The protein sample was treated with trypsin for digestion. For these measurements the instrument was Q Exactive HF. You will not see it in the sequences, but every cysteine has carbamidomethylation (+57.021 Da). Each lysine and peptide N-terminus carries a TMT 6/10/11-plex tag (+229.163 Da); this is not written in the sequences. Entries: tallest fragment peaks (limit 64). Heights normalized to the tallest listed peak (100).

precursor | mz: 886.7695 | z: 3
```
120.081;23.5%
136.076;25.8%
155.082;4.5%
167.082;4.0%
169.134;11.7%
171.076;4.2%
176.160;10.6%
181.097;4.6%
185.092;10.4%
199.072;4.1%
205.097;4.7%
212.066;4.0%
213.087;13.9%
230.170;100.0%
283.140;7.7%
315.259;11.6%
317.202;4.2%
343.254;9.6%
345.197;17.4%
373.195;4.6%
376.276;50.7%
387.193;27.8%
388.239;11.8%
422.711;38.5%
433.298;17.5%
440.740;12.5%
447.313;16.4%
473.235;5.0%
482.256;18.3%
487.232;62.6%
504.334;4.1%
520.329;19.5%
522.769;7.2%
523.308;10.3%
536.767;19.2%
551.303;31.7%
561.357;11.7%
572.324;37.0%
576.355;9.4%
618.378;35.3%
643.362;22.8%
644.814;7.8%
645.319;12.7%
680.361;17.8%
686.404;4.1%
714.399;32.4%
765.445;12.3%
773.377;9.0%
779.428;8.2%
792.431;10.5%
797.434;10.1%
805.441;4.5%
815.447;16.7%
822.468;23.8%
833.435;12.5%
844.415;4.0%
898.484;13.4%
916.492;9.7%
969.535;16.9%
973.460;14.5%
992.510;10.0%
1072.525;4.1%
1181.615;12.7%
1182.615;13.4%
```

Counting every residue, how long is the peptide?
The peptide has 19 residues.

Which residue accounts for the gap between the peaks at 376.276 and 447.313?
The observed gap, 71.037, agrees with the residue mass of alanine (A), 71.037.

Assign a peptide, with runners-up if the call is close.
1) N[Deamidated]HYQAEVFSVNFAESEEAK [0.90]

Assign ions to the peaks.
120.081 is imm(F), 136.076 is imm(Y), 230.170 is tag ion, 317.202 is a1, 345.197 is b1, 376.276 is y1, 387.193 is b4(2+), 422.711 is b5(2+), 447.313 is y2, 482.256 is b2, 487.232 is b6(2+), 536.767 is b7(2+), 576.355 is y3, 644.814 is b9-H2O(2+), 645.319 is b3, 773.377 is b4, 792.431 is y5, 844.415 is b5, 973.460 is b6, 992.510 is y7, 1072.525 is b7